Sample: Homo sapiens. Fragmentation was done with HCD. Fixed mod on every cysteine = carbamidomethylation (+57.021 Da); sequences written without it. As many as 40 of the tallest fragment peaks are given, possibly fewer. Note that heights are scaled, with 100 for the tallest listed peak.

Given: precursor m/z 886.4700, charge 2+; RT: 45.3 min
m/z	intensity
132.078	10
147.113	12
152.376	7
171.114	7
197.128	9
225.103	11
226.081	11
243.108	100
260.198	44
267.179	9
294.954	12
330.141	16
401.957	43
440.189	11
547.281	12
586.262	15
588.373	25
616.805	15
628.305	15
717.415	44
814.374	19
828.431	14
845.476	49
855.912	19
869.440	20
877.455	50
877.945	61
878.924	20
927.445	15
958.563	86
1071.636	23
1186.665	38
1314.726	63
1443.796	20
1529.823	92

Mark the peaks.
y1+ +K = 147.113; y2+ +L = 260.198; y5+ +NTI = 588.373; y6+ +E = 717.415; y7+ +Q = 845.476; y8+ +L = 958.563; y9+ +I = 1071.636; y10+ +D = 1186.665; y11+ +Q = 1314.726; y13+ +SQ = 1529.823; b2+ +NQ = 243.108; b3+ +S = 330.141; b5+ +QQ = 586.262; b7+ +DI = 814.374; b8+ +L = 927.445; b2-NH3+ = 226.081; b4-H2O+ = 440.189; precursor-H2O++ = 877.455; precursor-NH3++ = 877.945

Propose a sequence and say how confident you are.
{"NQSQQDILQENTILK": "very likely"}